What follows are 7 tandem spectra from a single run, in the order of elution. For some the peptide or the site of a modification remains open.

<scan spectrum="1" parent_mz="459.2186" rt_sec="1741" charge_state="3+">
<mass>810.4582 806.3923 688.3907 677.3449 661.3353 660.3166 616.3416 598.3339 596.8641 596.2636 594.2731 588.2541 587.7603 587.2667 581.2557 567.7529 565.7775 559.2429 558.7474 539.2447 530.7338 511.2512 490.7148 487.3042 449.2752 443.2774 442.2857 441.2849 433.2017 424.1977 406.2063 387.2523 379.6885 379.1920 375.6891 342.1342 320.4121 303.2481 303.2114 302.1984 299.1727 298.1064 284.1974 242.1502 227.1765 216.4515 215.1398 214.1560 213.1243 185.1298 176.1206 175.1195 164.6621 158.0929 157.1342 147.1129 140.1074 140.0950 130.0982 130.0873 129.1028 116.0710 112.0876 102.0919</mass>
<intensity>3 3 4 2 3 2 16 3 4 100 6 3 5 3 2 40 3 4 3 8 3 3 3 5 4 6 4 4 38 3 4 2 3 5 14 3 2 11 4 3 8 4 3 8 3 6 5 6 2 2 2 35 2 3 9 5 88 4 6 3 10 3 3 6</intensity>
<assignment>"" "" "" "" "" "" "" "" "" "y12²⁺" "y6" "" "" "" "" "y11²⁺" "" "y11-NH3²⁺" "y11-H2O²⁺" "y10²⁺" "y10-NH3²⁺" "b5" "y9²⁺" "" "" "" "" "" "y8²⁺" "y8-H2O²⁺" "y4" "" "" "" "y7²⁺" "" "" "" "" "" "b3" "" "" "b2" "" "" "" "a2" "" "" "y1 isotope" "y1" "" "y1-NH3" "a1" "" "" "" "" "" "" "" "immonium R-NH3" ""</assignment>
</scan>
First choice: K[+56.0262]GGPDDRGMGSSR
Match probability: 80%
Next best: [+56.0262]-KGGPDDRGMGSSR, probability 5%
Source protein: Eukaryotic translation initiation factor 4H (EIF4H, Q15056)
Residues: 130-142

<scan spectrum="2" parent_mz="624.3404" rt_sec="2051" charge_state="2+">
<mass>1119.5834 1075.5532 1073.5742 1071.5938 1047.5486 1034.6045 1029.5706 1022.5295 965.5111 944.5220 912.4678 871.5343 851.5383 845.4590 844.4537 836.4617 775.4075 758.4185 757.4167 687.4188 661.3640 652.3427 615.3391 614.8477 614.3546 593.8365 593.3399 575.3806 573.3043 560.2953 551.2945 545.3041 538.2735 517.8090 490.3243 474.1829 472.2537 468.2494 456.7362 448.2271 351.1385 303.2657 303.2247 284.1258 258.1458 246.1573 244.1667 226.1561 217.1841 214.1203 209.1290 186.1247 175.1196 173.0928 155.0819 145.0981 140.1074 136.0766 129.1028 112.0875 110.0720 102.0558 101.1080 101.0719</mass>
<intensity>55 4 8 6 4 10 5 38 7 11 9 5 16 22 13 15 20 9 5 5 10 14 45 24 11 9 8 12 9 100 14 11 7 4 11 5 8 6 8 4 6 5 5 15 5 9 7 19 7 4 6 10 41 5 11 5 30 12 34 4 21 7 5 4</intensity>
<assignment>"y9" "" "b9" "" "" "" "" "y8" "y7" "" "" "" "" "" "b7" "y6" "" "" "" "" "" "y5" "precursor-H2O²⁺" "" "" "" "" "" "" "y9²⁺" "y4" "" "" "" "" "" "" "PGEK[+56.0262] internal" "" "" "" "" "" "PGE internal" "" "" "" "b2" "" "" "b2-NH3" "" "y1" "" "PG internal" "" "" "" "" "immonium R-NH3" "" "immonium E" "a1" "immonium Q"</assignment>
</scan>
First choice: KPGEK[+56.0262]TFTQR
Match probability: 90%
Next best: nothing close
Monoisotopic mass: 1246.6670 Da
Source protein: Non-POU domain-containing octamer-binding protein (NONO, Q15233)
Residues: 64-73

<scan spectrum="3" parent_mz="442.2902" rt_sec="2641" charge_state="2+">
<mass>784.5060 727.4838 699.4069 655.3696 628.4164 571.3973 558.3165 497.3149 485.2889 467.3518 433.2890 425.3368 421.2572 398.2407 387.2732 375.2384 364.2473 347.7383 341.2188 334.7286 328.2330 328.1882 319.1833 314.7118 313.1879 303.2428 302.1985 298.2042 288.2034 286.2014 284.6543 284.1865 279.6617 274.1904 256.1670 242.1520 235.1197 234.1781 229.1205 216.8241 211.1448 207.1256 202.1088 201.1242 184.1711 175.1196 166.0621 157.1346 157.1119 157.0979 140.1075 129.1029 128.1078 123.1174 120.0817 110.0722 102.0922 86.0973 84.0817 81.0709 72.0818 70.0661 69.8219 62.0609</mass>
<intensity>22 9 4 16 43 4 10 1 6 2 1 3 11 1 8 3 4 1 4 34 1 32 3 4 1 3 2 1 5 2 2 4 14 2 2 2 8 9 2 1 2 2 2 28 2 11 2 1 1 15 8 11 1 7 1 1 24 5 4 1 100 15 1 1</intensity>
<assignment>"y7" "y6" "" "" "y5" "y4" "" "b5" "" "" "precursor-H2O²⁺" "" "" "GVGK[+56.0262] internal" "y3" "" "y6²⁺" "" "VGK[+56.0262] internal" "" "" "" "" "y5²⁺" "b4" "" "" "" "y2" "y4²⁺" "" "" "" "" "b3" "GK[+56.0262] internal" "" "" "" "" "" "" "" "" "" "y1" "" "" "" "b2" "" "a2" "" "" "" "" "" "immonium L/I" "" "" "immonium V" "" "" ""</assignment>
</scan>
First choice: VGVGK[+56.0262]VIR
Match probability: 90%
Next best: nothing close
Monoisotopic mass: 882.5651 Da
Source protein: Peptidyl-prolyl cis-trans isomerase FKBP3 (FKBP3, Q00688)
Residues: 166-173

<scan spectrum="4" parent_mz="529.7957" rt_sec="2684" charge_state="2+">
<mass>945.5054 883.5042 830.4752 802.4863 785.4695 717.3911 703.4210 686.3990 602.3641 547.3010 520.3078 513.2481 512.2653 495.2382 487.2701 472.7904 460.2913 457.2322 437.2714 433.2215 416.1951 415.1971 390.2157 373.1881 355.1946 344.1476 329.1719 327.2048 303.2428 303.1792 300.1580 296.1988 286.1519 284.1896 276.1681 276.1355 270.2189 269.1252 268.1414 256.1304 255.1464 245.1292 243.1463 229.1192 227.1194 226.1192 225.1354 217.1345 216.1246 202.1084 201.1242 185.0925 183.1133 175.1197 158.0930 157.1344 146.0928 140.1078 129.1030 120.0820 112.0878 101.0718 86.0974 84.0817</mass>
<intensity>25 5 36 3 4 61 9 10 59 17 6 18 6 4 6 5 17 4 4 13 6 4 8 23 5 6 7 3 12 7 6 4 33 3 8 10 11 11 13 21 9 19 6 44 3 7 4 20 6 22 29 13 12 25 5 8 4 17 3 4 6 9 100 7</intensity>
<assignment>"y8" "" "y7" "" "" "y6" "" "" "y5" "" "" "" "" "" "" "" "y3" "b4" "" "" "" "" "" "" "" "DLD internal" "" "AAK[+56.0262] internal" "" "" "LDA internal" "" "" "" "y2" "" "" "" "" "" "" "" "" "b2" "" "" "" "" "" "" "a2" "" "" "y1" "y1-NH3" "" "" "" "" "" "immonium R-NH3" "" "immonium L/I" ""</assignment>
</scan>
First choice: LDLDAAK[+56.0262]TR
Match probability: 90%
Next best: nothing close
Monoisotopic mass: 1057.5768 Da
Source protein: Endophilin-B1 (SH3GLB1, Q9Y371)
Residues: 170-178

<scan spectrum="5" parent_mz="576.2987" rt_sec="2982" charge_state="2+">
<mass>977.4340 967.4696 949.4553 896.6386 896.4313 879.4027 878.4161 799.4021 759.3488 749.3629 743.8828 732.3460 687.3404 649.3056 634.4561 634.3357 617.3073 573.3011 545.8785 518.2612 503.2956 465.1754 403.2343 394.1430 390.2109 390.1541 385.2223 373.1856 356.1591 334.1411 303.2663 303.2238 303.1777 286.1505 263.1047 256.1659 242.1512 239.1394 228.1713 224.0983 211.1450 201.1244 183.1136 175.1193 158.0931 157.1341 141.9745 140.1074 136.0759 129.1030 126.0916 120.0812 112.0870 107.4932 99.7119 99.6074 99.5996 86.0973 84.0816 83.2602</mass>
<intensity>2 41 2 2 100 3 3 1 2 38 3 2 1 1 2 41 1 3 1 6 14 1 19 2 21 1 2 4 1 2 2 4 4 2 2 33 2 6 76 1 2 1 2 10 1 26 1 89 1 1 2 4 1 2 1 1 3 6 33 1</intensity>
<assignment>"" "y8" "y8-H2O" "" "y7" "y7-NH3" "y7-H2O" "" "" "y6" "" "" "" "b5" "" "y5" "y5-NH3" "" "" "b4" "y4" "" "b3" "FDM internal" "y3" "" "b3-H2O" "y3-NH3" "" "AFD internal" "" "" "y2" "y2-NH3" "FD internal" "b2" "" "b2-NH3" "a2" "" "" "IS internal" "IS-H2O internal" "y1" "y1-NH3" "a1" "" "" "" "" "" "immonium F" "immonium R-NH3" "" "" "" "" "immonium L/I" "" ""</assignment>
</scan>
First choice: K[+56.0262]AFDMISQR
Match probability: 80%
Next best: [+56.0262]-KAFDMISQR, probability 5%
Source protein: PDZ domain-containing protein GIPC1 (GIPC1, O14908)
Residues: 216-224

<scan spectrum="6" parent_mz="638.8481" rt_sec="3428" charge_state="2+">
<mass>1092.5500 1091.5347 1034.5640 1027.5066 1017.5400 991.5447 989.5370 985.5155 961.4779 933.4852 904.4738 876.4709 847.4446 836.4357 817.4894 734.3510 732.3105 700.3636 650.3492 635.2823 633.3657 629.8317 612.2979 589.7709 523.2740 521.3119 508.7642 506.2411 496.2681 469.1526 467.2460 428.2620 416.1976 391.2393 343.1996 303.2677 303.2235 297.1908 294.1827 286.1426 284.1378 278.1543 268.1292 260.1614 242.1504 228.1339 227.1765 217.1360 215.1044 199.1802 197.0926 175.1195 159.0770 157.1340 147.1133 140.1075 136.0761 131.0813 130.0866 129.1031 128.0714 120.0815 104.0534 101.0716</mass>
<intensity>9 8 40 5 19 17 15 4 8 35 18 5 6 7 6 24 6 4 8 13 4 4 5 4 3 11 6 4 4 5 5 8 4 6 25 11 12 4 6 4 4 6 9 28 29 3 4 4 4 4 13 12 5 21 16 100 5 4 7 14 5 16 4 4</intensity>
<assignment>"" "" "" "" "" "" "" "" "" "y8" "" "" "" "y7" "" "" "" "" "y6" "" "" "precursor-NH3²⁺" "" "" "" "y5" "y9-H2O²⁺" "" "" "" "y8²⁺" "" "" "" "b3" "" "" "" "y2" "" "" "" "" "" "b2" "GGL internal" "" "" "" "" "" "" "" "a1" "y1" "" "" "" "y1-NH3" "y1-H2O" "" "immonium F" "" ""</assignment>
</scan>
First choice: K[+56.0262]GTPWEGGLFK picked at isotope +1
Match probability: 40%
Next best: nothing close

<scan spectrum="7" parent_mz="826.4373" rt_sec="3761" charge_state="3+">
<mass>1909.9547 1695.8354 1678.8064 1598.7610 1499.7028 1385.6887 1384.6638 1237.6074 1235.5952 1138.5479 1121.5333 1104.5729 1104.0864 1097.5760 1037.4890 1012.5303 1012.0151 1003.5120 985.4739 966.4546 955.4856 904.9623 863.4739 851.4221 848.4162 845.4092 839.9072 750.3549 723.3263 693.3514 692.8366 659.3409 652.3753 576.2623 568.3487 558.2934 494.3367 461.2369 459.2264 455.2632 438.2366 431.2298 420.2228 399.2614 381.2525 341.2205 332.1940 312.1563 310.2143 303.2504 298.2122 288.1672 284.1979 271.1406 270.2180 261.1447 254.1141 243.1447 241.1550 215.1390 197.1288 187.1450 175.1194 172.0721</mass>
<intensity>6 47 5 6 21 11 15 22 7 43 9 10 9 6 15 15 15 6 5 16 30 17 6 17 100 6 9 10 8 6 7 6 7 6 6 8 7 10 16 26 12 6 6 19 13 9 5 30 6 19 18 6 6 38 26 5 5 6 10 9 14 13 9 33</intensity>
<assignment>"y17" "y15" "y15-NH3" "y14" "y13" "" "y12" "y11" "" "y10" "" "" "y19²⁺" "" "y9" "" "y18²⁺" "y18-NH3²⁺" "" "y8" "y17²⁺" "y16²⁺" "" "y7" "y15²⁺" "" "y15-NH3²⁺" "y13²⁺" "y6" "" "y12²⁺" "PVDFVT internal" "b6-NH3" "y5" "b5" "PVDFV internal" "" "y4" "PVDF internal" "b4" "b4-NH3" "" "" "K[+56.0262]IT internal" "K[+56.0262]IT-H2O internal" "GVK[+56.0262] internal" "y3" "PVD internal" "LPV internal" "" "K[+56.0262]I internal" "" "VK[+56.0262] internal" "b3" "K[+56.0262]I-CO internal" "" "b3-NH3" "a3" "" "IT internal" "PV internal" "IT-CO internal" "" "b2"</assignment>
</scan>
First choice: NGVK[+56.0262]ITLPVDFVTADKFDENAK
Match probability: 90%
Next best: nothing close
Monoisotopic mass: 2476.2850 Da
Source protein: Phosphoglycerate kinase 1 (PGK1, P00558)
Residues: 276-297

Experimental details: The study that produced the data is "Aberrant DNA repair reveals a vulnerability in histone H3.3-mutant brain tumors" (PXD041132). Sampled organism(s): Homo sapiens. Sample details: strain: U2OS; material: cells (histone gel bands from total extract). The digesting enzyme was trypsin. For these measurements the instrument was Q Exactive HF and fragmentation was done by HCD.